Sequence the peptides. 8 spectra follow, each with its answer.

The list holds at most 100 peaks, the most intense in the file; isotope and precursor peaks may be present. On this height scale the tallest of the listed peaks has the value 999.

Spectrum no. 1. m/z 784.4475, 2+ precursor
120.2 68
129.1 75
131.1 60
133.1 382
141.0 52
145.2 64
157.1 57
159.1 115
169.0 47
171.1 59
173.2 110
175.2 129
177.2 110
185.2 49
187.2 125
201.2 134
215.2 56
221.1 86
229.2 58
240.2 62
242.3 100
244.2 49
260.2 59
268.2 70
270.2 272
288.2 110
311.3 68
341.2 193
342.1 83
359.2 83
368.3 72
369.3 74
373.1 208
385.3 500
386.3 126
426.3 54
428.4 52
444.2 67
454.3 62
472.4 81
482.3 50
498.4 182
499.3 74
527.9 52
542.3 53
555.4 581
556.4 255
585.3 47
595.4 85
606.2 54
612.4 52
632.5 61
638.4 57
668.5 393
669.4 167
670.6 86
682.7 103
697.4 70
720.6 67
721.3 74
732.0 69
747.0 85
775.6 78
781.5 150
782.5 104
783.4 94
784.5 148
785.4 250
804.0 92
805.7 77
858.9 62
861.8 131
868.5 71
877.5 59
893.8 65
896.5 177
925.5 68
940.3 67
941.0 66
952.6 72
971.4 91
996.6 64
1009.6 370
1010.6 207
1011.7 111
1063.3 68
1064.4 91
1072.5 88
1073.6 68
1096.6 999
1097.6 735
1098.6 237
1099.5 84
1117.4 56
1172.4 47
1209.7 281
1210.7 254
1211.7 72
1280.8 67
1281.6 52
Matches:
* VSTALSC[+125.0477]LLGLPLR | 0.90
Ions assigned: 175.2 is y1; 385.3 is y3; 498.4 is y4; 555.4 is y5; 668.5 is y6; 781.5 is y7; 1009.6 is y8; 1096.6 is y9; 1209.7 is y10; 187.2 is b2; 359.2 is b4; 472.4 is b5; 157.1 is y1-H2O; 368.3 is y3-NH3; 169.0 is b2-H2O; 341.2 is b4-H2O; 454.3 is b5-H2O; 159.1 is a2; 260.2 is a3; 444.2 is a5; 270.2 is b3-H2O or y2-H2O; 288.2 is b3 or y2; 775.6 is parent-H2O++; 386.3 is y3 isotope; 499.3 is y4 isotope; 556.4 is y5 isotope; 669.4 is y6 isotope; 1010.6 is y8 isotope; 1097.6 is y9 isotope; 1210.7 is y10 isotope

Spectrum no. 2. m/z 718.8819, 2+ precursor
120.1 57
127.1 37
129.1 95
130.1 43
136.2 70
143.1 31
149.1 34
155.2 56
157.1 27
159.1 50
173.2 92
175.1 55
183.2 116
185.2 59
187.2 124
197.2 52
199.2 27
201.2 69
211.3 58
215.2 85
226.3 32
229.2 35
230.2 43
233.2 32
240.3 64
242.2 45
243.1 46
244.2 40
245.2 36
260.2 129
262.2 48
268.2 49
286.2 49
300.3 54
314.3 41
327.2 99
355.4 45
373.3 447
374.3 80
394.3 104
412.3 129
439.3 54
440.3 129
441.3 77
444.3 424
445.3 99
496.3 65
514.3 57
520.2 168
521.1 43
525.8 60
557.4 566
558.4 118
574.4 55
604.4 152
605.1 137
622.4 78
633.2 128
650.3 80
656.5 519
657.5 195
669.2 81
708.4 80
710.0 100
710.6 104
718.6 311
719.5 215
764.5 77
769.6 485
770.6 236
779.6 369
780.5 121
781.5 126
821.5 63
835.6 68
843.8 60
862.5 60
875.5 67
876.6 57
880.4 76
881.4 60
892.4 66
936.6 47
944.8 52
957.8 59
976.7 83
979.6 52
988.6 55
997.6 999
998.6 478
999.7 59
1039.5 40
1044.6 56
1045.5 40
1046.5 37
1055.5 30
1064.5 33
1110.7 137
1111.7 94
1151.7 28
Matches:
* GDGPIC[+125.0477]LVLAPTR | 0.90
Ions assigned: 175.1 is y1; 373.3 is y3; 444.3 is y4; 557.4 is y5; 656.5 is y6; 769.6 is y7; 997.6 is y8; 1110.7 is y9; 604.4 is y10++; 633.2 is y11++; 173.2 is b2; 230.2 is b3; 327.2 is b4; 440.3 is b5; 781.5 is b7; 880.4 is b8; 1064.5 is b10; 157.1 is y1-H2O; 979.6 is y8-H2O; 155.2 is b2-H2O; 650.3 is b6-H2O; 862.5 is b8-H2O; 412.3 is a5; 710.0 is parent-H2O++; 374.3 is y3 isotope; 445.3 is y4 isotope; 558.4 is y5 isotope; 657.5 is y6 isotope; 770.6 is y7 isotope; 998.6 is y8 isotope; 1111.7 is y9 isotope

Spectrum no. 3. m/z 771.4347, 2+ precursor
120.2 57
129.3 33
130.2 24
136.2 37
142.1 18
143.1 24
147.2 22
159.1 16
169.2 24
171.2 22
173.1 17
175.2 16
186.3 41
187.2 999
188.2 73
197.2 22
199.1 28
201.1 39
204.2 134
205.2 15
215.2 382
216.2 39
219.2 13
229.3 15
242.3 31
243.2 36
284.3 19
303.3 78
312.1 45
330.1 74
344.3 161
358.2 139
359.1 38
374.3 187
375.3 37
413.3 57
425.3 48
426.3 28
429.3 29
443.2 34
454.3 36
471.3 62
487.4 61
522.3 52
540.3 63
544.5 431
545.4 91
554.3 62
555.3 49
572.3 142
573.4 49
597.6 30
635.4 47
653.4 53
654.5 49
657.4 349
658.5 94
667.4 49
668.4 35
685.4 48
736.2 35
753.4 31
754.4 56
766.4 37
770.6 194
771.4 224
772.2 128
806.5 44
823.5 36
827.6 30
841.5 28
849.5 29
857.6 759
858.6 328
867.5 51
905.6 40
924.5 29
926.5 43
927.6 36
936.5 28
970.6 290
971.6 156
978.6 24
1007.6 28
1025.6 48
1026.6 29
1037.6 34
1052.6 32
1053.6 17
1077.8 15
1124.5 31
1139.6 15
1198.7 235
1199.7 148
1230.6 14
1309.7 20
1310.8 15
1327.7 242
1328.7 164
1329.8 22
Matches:
* TIEC[+125.0477]ISLIGLAVGK | 0.90
Ions assigned: 147.2 is y1; 204.2 is y2; 303.3 is y3; 374.3 is y4; 487.4 is y5; 544.5 is y6; 657.4 is y7; 857.6 is y9; 429.3 is y9++; 970.6 is y10; 1198.7 is y11; 1327.7 is y12; 215.2 is b2; 344.3 is b3; 572.3 is b4; 685.4 is b5; 1309.7 is y12-H2O; 197.2 is b2-H2O; 554.3 is b4-H2O; 667.4 is b5-H2O; 754.4 is b6-H2O; 867.5 is b7-H2O; 1037.6 is b9-H2O; 187.2 is a2; 375.3 is y4 isotope; 545.4 is y6 isotope; 573.4 is b4 isotope; 658.5 is y7 isotope; 858.6 is y9 isotope; 971.6 is y10 isotope; 1199.7 is y11 isotope; 1328.7 is y12 isotope

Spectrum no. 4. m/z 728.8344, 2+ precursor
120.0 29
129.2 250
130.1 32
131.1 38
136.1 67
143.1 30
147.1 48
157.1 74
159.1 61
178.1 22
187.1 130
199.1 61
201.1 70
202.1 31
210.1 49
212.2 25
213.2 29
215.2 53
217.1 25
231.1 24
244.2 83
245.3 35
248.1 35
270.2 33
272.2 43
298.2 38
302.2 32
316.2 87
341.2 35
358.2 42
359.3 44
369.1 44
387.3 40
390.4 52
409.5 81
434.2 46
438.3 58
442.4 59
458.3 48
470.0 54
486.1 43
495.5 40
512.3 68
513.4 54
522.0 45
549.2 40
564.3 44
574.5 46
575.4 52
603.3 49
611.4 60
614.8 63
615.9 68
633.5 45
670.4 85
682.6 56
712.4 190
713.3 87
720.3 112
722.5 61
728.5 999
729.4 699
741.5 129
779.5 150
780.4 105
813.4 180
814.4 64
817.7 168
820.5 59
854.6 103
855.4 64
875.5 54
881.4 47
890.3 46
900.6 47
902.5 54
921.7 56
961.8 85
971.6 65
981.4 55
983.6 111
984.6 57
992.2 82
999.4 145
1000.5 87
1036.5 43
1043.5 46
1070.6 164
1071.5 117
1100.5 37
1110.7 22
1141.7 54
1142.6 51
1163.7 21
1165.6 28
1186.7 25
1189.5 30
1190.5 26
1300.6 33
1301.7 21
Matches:
* ADEASELAC[+125.0477]PTPK | 0.90
Ions assigned: 147.1 is y1; 244.2 is y2; 442.4 is y4; 670.4 is y5; 741.5 is y6; 854.6 is y7; 983.6 is y8; 1070.6 is y9; 1141.7 is y10; 187.1 is b2; 316.2 is b3; 387.3 is b4; 603.3 is b6; 129.2 is y1-H2O; 298.2 is b3-H2O; 159.1 is a2; 359.3 is a4; 720.3 is parent-H2O++; 855.4 is y7 isotope; 984.6 is y8 isotope; 1071.5 is y9 isotope

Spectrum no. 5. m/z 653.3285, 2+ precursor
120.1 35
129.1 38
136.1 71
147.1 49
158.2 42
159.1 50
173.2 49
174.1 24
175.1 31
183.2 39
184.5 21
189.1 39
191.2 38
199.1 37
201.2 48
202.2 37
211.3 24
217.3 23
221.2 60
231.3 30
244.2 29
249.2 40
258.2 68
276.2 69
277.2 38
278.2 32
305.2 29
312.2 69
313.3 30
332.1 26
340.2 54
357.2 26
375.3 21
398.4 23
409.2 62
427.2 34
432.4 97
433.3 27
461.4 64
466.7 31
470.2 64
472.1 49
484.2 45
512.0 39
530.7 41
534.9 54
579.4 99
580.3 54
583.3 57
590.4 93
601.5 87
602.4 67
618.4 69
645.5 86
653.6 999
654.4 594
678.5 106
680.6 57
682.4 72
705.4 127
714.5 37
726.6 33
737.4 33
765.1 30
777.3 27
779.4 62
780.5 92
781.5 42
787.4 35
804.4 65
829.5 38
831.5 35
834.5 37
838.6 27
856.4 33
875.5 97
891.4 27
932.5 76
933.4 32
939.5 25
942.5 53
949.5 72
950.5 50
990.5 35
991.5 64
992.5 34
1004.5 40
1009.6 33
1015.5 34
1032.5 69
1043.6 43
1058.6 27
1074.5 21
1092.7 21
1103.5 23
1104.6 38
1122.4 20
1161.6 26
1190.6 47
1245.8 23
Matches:
* C[+125.0477]KDGVVFGVEK | 0.90
Ions assigned: 147.1 is y1; 276.2 is y2; 375.3 is y3; 432.4 is y4; 579.4 is y5; 678.5 is y6; 834.5 is y8; 949.5 is y9; 357.2 is b2; 472.1 is b3; 129.1 is y1-H2O; 856.4 is b7-H2O; 201.2 is a1; 120.1 is imm F; 433.3 is y4 isotope; 950.5 is y9 isotope

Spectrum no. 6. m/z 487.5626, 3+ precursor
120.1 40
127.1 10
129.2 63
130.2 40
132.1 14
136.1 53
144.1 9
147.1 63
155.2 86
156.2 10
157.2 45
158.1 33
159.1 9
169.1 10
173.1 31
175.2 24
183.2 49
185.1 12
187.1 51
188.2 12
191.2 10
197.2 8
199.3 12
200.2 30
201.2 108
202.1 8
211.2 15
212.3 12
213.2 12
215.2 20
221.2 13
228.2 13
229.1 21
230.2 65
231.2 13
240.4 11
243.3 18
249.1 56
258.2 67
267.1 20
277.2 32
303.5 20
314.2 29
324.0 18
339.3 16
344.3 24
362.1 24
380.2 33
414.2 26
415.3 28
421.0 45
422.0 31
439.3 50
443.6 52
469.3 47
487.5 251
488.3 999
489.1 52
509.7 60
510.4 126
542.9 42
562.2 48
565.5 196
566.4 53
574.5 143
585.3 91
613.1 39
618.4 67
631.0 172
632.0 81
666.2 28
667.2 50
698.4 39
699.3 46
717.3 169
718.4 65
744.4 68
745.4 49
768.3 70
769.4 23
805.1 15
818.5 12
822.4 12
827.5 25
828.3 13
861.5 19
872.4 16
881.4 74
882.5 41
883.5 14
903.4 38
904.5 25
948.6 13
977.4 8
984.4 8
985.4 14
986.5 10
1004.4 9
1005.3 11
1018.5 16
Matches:
* EALEHLC[+125.0477]TYEK | 0.90
Ions assigned: 147.1 is y1; 439.3 is y3; 768.3 is y5; 881.4 is y6; 1018.5 is y7; 509.7 is y7++; 574.5 is y8++; 631.0 is y9++; 666.2 is y10++; 201.2 is b2; 314.2 is b3; 129.2 is y1-H2O; 1004.4 is b8-H2O; 173.1 is a2; 136.1 is imm Y; 769.4 is y5 isotope; 882.5 is y6 isotope

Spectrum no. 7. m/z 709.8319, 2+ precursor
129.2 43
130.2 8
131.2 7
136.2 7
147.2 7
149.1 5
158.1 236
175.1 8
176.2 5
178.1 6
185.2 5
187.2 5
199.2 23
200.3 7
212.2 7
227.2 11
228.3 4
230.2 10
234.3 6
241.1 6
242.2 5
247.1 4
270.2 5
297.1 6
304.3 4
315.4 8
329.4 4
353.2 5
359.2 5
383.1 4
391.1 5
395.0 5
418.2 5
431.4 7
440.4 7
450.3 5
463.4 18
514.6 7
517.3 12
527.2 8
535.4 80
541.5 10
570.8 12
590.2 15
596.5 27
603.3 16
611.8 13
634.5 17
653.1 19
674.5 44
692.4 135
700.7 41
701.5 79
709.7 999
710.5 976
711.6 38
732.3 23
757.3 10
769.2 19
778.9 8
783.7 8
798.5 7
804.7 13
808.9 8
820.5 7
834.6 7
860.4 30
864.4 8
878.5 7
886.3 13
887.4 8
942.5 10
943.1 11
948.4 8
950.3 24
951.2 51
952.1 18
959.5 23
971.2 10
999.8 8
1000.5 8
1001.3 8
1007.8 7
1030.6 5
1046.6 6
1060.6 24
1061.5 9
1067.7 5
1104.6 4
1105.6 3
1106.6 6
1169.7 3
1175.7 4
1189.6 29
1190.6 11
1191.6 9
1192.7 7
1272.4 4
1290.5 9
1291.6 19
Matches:
* KTETVQEAC[+125.0477]ER | 0.90
Ions assigned: 175.1 is y1; 304.3 is y2; 603.3 is y4; 732.3 is y5; 860.4 is y6; 959.5 is y7; 1060.6 is y8; 1189.6 is y9; 1290.5 is y10; 230.2 is b2; 359.2 is b3; 158.1 is y1-NH3; 942.5 is y7-NH3; 212.2 is b2-H2O; 541.5 is b5-H2O; 798.5 is b7-H2O; 700.7 is parent-H2O++; 1061.5 is y8 isotope; 1190.6 is y9 isotope

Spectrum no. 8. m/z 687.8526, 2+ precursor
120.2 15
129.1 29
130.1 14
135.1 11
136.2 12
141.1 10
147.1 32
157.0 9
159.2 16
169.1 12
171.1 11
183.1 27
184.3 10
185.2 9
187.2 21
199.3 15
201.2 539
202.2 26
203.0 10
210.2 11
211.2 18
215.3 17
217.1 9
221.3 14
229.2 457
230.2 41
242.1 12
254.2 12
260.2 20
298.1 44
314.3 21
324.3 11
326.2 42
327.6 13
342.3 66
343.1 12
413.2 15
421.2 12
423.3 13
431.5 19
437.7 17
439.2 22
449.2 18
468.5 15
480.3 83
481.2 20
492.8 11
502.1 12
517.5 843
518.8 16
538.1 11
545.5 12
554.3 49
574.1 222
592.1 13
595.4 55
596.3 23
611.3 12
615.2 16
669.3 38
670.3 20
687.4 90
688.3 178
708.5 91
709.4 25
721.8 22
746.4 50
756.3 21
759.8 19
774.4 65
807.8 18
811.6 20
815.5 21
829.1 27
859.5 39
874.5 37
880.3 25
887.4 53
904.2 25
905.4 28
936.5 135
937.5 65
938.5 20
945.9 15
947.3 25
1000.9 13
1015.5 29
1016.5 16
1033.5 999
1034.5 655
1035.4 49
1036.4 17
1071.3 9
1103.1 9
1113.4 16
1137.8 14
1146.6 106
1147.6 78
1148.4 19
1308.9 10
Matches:
* DILPC[+125.0477]LDGYLK | 0.90
Ions assigned: 147.1 is y1; 480.3 is y4; 595.4 is y5; 708.5 is y6; 936.5 is y7; 1033.5 is y8; 517.5 is y8++; 1146.6 is y9; 574.1 is y9++; 229.2 is b2; 342.3 is b3; 439.2 is b4; 129.1 is y1-H2O; 1015.5 is y8-H2O; 201.2 is a2; 314.3 is a3; 481.2 is y4 isotope; 596.3 is y5 isotope; 709.4 is y6 isotope; 937.5 is y7 isotope; 1016.5 is y8-H2O isotope; 1034.5 is y8 isotope; 1147.6 is y9 isotope

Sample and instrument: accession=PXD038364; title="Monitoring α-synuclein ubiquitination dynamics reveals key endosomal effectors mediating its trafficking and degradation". The sample comes from Homo sapiens. Proteolytic enzyme: trypsin. Expect fragment mass errors of up to 0.5 m/z.